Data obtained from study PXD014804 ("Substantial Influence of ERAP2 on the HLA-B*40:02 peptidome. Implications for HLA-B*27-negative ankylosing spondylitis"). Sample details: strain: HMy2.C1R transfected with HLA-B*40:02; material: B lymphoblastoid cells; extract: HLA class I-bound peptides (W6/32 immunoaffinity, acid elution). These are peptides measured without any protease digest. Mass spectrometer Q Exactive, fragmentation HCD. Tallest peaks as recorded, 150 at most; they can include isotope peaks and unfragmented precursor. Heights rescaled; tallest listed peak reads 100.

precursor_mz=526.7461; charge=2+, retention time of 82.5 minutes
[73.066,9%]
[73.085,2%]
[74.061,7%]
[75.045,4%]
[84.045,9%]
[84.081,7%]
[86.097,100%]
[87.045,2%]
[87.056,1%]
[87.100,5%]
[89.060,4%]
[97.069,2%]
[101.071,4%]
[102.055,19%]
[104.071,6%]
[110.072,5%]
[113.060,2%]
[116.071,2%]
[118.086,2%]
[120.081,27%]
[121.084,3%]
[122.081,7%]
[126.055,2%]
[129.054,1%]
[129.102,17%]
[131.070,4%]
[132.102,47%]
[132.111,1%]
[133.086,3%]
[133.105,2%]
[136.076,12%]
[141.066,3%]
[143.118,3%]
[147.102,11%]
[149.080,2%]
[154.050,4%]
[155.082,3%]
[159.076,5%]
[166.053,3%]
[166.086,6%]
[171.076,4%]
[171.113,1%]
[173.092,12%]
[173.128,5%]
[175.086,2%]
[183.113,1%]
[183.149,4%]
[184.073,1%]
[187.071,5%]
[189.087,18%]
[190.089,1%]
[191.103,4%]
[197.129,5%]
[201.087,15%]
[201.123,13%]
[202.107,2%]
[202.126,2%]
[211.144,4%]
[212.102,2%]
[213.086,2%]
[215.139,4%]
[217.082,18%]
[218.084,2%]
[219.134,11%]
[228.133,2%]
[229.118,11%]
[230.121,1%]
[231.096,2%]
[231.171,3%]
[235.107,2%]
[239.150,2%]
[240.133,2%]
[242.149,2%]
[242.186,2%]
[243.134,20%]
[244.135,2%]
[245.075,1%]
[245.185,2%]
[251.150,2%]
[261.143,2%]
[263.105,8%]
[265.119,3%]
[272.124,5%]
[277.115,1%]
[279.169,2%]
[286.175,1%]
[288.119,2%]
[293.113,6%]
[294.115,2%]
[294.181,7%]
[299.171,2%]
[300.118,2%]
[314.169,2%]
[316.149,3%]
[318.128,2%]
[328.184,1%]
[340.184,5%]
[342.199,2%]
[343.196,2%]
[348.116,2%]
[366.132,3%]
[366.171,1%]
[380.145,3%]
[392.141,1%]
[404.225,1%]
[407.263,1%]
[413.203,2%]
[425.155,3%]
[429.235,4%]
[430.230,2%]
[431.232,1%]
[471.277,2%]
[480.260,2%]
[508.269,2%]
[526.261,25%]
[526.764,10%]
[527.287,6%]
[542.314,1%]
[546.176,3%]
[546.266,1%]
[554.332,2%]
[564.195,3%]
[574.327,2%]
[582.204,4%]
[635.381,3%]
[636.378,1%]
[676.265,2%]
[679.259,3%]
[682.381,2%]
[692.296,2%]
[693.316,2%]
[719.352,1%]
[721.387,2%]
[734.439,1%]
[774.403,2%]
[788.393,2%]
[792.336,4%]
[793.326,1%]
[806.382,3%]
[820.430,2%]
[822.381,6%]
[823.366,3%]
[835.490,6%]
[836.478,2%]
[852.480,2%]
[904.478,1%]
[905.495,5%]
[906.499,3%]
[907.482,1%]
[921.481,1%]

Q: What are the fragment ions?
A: 132.102 [y1]; 261.143 [y2]; 471.277 [y4]; 217.082 [b2]; 380.145 [b3]; 582.204 [b5]; 679.259 [b6]; 792.336 [b7]; 243.134 [y2-H2O]; 564.195 [b5-H2O]; 189.087 [a2]; 300.118 [int. SDP]; 340.184 [int. PLE]; 348.116 [int. YSD-H2O]; 366.132 [int. YSD]; 413.203 [int. SDPL]; 84.045 [imm E-H2O]; 86.097 [imm L/I]; 102.055 [imm E]; 136.076 [imm Y]; 87.100 [imm L/I M+1]; 133.105 [y1 M+1]; 190.089 [a2 M+1]; 218.084 [b2 M+1]; 244.135 [y2-H2O M+1]

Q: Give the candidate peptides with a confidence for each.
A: SEYSDPLEL, 0.90

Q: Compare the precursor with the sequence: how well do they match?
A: Calculated m/z: 526.7428; error: +6.3 ppm.

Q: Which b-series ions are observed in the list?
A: b2, b3, b5, b6 and b7.

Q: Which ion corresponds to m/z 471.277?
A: At m/z 471.277 the ion is y4, which denotes the last 4 residues (PLEL), charge 1+.